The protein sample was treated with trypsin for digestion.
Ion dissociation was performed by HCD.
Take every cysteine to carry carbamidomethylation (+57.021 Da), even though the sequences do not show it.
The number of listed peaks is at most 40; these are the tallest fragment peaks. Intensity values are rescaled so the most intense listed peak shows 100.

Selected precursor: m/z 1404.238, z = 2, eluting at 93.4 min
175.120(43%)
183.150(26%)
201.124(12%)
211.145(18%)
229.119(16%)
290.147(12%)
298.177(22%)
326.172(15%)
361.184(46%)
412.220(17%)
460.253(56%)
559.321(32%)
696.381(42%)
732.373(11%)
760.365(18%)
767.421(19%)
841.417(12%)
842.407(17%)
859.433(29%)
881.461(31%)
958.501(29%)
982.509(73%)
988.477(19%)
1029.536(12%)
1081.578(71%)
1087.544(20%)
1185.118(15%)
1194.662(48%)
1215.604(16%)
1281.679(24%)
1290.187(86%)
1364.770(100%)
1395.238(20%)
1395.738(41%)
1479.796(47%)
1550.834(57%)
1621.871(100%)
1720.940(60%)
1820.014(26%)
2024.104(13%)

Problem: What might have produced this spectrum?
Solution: EVPISNGSGFVVAADGLIVTNAHVVADR, probability 99%

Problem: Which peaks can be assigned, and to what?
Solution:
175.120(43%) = y(1)
183.150(26%) = internal PI-CO
201.124(12%) = a(2)
211.145(18%) = internal PI
229.119(16%) = b(2)
290.147(12%) = y(2)
298.177(22%) = a(3)
326.172(15%) = b(3)
361.184(46%) = y(3)
412.220(17%) = internal PISN
460.253(56%) = y(4)
559.321(32%) = y(5)
696.381(42%) = y(6)
732.373(11%) = unassigned
760.365(18%) = unassigned
767.421(19%) = y(7)
841.417(12%) = unassigned
842.407(17%) = unassigned
859.433(29%) = unassigned
881.461(31%) = y(8)
958.501(29%) = unassigned
982.509(73%) = y(9)
988.477(19%) = b(10)
1029.536(12%) = unassigned
1081.578(71%) = y(10)
1087.544(20%) = b(11)
1185.118(15%) = y(24)²⁺
1194.662(48%) = y(11)
1215.604(16%) = unassigned
1281.679(24%) = y(26)-NH3²⁺
1290.187(86%) = y(26)²⁺
1364.770(100%) = y(13)
1395.238(20%) = prec-H2O²⁺
1395.738(41%) = prec-NH3²⁺
1479.796(47%) = y(14)
1550.834(57%) = y(15)
1621.871(100%) = y(16)
1720.940(60%) = y(17)
1820.014(26%) = y(18)
2024.104(13%) = y(20)

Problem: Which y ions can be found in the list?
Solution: y1, y2, y3, y4, y5, y6, y7, y8, y9, y10, y11, y13, y14, y15, y16, y17, y18, y20, y24 and y26.

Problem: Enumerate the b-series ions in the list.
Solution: b2, b3, b10 and b11.

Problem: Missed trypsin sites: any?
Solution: None.